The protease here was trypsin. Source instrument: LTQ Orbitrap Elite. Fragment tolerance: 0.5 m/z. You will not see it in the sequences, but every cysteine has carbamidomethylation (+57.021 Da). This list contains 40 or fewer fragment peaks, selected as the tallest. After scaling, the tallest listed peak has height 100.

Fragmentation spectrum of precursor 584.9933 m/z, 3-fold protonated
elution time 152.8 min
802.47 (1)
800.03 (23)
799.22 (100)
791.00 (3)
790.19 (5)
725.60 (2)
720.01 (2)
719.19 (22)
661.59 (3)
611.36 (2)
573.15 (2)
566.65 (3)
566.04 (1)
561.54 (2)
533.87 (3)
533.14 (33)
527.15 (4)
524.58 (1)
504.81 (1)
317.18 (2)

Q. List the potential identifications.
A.
* GVCDTVLGLLNTHLIK (almost certain)

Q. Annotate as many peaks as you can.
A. 533.14 [b5+ or y14+++] | 661.59 [y12++] | 719.19 [y13++] | 790.19 [y14-H2O++] | 799.22 [y14++] | 802.47 [b8+]

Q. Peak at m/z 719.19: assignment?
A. The peak at m/z 719.19 is the ion y13++, which here means the last 13 residues (DTVLGLLNTHLIK), charge 2+.

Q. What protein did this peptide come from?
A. Stratifin (SFN, A0A8D0RRT7), residues 94 to 109.

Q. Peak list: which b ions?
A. b8.

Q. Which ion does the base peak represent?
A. m/z 799.22 is assigned as y14++, that is, the last 14 residues (CDTVLGLLNTHLIK), charge 2+.